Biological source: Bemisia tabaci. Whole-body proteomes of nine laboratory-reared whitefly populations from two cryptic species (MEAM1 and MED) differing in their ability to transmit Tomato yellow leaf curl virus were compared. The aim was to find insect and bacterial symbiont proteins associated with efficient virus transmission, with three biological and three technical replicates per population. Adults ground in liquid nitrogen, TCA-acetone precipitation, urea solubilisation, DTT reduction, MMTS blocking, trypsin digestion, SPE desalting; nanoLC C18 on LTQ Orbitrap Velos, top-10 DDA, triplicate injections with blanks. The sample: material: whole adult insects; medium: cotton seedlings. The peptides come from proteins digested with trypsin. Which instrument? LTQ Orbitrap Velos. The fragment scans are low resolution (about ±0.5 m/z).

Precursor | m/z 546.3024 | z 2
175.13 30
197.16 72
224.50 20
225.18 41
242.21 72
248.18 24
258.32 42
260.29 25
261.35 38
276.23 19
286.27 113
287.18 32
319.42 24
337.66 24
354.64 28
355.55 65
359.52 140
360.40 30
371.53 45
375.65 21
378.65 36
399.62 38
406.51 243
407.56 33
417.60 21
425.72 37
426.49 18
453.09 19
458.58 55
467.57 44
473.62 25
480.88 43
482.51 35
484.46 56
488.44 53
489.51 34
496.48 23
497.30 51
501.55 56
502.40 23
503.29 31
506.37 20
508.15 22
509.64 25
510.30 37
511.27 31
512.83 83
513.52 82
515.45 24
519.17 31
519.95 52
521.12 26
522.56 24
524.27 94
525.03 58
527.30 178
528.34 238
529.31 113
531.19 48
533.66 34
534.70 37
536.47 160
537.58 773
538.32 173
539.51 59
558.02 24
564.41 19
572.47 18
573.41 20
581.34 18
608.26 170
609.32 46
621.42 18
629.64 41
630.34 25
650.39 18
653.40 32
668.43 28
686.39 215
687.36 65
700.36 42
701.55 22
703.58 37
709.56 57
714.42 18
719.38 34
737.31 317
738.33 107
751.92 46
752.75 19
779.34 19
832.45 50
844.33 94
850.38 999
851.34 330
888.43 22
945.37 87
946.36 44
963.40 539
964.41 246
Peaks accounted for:
248.18 y2
608.26 y6
737.31 y7
850.38 y8
963.40 y9
242.21 b2
286.27 b5²⁺
686.39 b6
844.33 b8
945.37 b9
503.29 y5-H2O
719.38 y7-H2O
832.45 y8-H2O
225.18 b2-NH3
668.43 b6-H2O
537.58 precursor-H2O²⁺
609.32 y6 isotope
687.36 b6 isotope
738.33 y7 isotope
851.34 y8 isotope
964.41 y9 isotope
Ranked matches:
1) KIIESDSATK, 0.99
Molecular formula: C46H82N12O18
Theoretical neutral mass: 1090.5870 Da
Error: +3.0 ppm
Matched intensity: 54%